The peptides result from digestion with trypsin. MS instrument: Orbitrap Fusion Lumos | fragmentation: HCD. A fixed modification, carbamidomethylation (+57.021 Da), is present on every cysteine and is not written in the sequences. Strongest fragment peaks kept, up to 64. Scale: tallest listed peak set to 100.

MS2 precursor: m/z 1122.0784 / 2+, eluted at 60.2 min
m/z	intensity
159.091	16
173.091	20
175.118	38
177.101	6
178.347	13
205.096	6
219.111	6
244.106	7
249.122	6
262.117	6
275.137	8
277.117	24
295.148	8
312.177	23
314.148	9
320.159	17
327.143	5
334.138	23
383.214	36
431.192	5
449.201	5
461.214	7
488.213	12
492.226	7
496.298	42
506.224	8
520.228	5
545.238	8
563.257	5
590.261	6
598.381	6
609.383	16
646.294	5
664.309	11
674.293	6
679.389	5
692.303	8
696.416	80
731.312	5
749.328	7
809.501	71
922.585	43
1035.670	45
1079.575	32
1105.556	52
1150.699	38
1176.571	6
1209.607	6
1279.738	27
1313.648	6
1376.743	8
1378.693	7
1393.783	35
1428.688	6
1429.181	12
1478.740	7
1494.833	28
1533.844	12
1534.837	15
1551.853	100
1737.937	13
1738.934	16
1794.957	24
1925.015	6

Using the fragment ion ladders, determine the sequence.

The precursor has m/z 1122.0784 and charge 2+, which gives a neutral mass of 2242.142 Da.

y ions: C-terminus first, starting mass water plus a proton (19.018):
y1 175.118: +156.100 = R
y2 312.177: +137.059 = H
y3 383.214: +71.037 = A
y4 496.298: +113.084 = L/I
y5 609.383: +113.085 = L/I
y6 696.416: +87.033 = S
y7 809.501: +113.085 = L/I
y8 922.585: +113.084 = L/I
y9 1035.670: +113.085 = L/I
y10 1150.699: +115.029 = D
y11 1279.738: +129.039 = E
y12 1393.783: +114.045 = N
y13 1494.833: +101.050 = T
y14 1551.853: +57.020 = G
y15 1737.937: +186.084 = W
y16 1794.957: +57.020 = G
The gap from the last y ion to the whole peptide (MH+) is 448.19, which corresponds to a gap, not read here

b ions: N-terminus first, starting mass one proton (1.007):
b2 173.091: +172.084 = a gap that could be A + T
b3 320.159: +147.068 = F
b4 449.201: +129.042 = E
b5 506.224: +57.023 = G
b6 692.303: +186.079 = W
b7 749.328: +57.025 = G

Combined: <gap 172.084>FEGWGTNEDLLLSLLAHR. These steps give only the mass of each gap. Each L may be isoleucine.

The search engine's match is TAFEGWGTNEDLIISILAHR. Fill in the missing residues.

TA weighs 172.085, for the gap of 172.084.
Peptide mass: 2242.138 Da (calculated).

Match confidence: 99%
Peak identities: 159.091 Imm-W, 173.091 b2, 175.118 y1, 219.111 int. AF, 244.106 int. GW, 249.122 int. FE-CO, 277.117 int. FE, 295.148 y2-NH3, 312.177 y2, 320.159 b3, 334.138 int. FEG, 383.214 y3, 431.192 b4-H2O, 449.201 b4, 488.213 b5-H2O, 496.298 y4, 506.224 b5, 609.383 y5, 664.309 a6, 674.293 b6-H2O, 679.389 y6-NH3, 692.303 b6, 696.416 y6, 731.312 b7-H2O, 749.328 b7, 809.501 y7, 922.585 y8, 1035.670 y9, 1150.699 y10, 1279.738 y11, 1376.743 y12-NH3, 1393.783 y12, 1494.833 y13, 1533.844 y14-H2O, 1534.837 y14-NH3, 1551.853 y14, 1737.937 y15, 1738.934 y15 isotope, 1794.957 y16